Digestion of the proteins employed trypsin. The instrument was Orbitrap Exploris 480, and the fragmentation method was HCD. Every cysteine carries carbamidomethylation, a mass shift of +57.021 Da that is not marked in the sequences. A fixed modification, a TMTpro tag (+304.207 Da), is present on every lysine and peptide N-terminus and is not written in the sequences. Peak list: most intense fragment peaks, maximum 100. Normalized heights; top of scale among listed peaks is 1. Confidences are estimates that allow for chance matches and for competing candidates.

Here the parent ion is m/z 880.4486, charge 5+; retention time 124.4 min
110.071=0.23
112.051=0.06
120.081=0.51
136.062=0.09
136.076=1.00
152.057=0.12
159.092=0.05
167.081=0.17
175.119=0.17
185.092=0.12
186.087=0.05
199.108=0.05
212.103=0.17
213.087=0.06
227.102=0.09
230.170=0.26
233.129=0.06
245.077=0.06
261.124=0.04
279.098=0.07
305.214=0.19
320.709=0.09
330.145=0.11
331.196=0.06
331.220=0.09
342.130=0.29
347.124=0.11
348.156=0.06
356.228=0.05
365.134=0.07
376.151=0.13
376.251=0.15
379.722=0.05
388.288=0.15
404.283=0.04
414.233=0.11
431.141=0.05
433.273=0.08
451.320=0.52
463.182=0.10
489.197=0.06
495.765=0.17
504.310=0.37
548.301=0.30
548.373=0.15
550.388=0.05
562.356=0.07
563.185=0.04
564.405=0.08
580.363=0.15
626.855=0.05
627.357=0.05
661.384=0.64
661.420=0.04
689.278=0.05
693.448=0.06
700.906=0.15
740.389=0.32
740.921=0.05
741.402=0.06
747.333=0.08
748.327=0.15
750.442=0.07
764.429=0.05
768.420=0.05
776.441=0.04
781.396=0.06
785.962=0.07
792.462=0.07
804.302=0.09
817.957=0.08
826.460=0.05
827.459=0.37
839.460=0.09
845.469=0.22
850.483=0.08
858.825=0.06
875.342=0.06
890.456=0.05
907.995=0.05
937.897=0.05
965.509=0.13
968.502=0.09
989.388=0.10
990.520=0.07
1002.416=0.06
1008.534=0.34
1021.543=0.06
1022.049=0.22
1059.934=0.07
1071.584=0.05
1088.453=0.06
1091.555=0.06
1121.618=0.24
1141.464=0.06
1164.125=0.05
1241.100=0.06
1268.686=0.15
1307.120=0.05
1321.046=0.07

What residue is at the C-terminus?
Lysine [K].

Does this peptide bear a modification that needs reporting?
No, nothing to report.

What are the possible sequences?
QDLPSYLFPEDPSYDANVIDDEAVKEVCEK (99%)

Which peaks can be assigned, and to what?
| m/z | ion |
|---|---|
| 120.081 | immonium F |
| 136.076 | immonium Y |
| 167.081 | int PS-H2O |
| 185.092 | int PS |
| 186.087 | int AN |
| 199.108 | int PE-CO |
| 213.087 | int DP |
| 227.102 | int PE |
| 245.077 | int ED |
| 279.098 | int YD |
| 305.214 | intact tag |
| 330.145 | int PSY-H2O |
| 342.130 | int PED |
| 348.156 | int PSY |
| 431.141 | int DDEA |
| 433.273 | b1 |
| 451.320 | y1 |
| 463.182 | int DPSY |
| 489.197 | int FPED |
| 548.301 | b2 |
| 562.356 | y2-H2O |
| 580.363 | y2 |
| 661.384 | b3 |
| 661.420 | int VKE |
| 689.278 | int PEDPSY |
| 700.906 | y6^2+ |
| 740.389 | y3 |
| 750.442 | y7^2+ |
| 785.962 | y8^2+ |
| 827.459 | b5-H2O |
| 839.460 | y4 |
| 845.469 | b5 |
| 850.483 | y9^2+ |
| 907.995 | y10^2+ |
| 965.509 | y11^2+ |
| 968.502 | y5 |
| 990.520 | b6-H2O |
| 1008.534 | b6 |
| 1022.049 | y12^2+ |
| 1071.584 | y13^2+ |
| 1121.618 | b7 |
| 1164.125 | y15^2+ |
| 1268.686 | b8 |

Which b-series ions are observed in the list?
b1, b2, b3, b5, b6, b7 and b8.

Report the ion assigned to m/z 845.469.
m/z 845.469 is due to b5, that is, the first 5 residues (QDLPS), charge 1+.

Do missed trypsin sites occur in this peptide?
1, located after K25.

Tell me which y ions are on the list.
y1, y2, y3, y4, y5, y6, y7, y8, y9, y10, y11, y12, y13 and y15.